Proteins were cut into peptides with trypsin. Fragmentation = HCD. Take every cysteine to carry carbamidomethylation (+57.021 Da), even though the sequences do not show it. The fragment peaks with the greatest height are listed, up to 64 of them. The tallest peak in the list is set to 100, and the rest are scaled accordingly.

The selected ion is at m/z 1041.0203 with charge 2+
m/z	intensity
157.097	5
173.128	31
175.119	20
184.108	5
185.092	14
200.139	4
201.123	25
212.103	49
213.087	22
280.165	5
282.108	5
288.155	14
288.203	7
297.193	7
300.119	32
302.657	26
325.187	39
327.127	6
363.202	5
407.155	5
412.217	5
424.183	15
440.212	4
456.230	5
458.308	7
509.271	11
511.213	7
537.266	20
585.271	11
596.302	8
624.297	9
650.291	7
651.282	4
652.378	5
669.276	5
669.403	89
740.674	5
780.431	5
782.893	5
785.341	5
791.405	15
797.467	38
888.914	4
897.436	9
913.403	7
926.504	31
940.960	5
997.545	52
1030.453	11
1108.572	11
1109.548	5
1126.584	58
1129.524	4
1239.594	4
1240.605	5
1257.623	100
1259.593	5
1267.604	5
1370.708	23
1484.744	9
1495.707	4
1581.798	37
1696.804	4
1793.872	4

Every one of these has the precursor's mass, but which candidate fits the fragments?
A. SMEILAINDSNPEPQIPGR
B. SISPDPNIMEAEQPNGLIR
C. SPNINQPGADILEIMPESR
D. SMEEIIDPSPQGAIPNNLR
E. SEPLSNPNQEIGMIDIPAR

B, that is, SISPDPNIMEAEQPNGLIR.

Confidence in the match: very strong
Marked peaks:
- 1257.623: y11
- 669.403: y6
- 1126.584: y10
- 997.545: y9
- 212.103: PN internal
- 325.187: PNI internal
- 797.467: y7
- 1581.798: y14
- 300.119: SPD internal
- 926.504: y8
- 173.128: a2
- 201.123: b2
- 1370.708: y12
- 213.087: PD internal
- 537.266: PDPNI internal
- 175.119: y1
- 424.183: PDPN internal
- 791.405: y14++
- 185.092: SP internal
- 288.155: b3
- 1108.572: y10-H2O
- 585.271: PNIME internal
- 1484.744: y13
- 458.308: y4
- 288.203: y2
- 327.127: DPN internal
- 456.230: PNIM internal
- 184.108: PN-CO internal
- 782.893: y14-NH3++
- 282.108: SPD-H2O internal
- 652.378: y6-NH3
- 157.097: SP-CO internal
- 1240.605: y11-NH3
- 940.960: y17++
- 1109.548: y10-NH3
- 780.431: y7-NH3
- 440.212: DPNI internal